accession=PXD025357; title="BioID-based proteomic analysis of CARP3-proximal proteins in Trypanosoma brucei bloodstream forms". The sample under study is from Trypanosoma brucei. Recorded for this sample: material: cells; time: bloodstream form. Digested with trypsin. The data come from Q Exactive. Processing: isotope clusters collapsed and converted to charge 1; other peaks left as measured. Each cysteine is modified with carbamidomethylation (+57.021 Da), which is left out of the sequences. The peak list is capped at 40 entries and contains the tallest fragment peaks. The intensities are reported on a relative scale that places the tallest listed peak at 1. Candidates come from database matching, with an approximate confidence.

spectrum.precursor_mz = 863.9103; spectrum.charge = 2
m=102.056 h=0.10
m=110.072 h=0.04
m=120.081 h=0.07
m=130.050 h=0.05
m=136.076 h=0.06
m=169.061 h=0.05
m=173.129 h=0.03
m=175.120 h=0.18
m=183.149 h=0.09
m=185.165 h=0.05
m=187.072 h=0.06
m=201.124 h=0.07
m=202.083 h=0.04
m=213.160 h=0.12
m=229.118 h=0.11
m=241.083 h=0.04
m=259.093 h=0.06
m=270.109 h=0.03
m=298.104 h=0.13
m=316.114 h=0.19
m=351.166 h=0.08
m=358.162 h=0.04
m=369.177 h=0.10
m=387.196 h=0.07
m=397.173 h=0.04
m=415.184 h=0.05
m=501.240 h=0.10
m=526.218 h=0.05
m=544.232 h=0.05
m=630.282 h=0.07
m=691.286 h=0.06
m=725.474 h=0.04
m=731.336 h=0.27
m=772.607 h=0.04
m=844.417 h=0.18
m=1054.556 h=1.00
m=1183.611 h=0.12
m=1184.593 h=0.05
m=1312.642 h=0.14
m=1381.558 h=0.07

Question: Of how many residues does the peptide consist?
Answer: The peptide is 15 residues long.

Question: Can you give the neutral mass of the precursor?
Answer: Neutral mass = 2 × (m/z − 1.00728) = 1725.806 Da.

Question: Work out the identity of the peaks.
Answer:
m/z 102.056: a1
m/z 169.061: b2-18
m/z 175.120: y1
m/z 187.072: b2
m/z 201.124: internal-EV-28
m/z 229.118: internal-EV
m/z 241.083: internal-EE-18
m/z 259.093: internal-EE
m/z 298.104: b3-18
m/z 316.114: b3
m/z 358.162: internal-EVE
m/z 387.196: y3
m/z 397.173: b4-18
m/z 415.184: b4
m/z 501.240: y4
m/z 526.218: b5-18
m/z 544.232: b5
m/z 630.282: y5
m/z 731.336: y6
m/z 844.417: y7
m/z 1054.556: y9
m/z 1183.611: y10
m/z 1312.642: y11

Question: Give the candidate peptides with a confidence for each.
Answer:
* EGEVEEPLLTENPDR [0.99]